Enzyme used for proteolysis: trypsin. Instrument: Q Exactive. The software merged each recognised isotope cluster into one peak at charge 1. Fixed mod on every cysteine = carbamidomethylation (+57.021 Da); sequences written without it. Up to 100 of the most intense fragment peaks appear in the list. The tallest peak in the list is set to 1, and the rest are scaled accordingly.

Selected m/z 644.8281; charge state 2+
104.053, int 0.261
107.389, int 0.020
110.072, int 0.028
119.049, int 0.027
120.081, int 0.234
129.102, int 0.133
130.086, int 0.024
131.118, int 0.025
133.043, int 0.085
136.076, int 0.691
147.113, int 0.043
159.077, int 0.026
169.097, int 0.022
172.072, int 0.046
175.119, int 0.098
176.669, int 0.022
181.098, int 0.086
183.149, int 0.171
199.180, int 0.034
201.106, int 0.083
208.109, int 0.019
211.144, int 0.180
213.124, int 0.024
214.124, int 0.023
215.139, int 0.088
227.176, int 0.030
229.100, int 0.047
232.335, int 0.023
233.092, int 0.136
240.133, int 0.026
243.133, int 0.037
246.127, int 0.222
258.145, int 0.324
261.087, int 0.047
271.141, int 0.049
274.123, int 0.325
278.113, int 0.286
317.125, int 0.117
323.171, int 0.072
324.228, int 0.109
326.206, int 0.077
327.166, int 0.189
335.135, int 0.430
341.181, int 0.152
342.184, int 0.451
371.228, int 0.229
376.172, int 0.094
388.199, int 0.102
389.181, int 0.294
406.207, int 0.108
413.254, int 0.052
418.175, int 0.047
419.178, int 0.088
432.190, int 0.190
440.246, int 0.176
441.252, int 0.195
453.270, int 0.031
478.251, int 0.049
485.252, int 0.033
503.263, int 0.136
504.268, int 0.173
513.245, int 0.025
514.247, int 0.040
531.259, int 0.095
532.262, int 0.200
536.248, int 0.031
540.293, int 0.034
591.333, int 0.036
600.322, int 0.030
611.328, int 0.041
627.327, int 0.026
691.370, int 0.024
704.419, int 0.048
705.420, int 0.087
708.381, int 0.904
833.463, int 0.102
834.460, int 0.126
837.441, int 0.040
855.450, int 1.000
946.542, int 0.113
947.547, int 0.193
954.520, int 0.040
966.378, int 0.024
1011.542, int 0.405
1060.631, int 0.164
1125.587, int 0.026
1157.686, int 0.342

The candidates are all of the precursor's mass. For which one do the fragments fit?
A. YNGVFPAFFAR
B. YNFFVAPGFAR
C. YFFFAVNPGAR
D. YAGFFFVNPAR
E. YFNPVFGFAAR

A, sequence YNGVFPAFFAR.

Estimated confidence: 99%
Peak labels: y1+ +R at 175.119 | y4+ +FFA at 540.293 | y5+ +A at 611.328 | y6+ +P at 708.381 | y7+ +F at 855.450 | y8+ +V at 954.520 | y9+ +G at 1011.542 | y10+ +N at 1125.587 | b2+ +YN at 278.113 | b3+ +G at 335.135 | b2-NH3+ at 261.087 | b3-H2O+ at 317.125 | internal NGV at 271.141 | Imm-F at 120.081 | Imm-Y at 136.076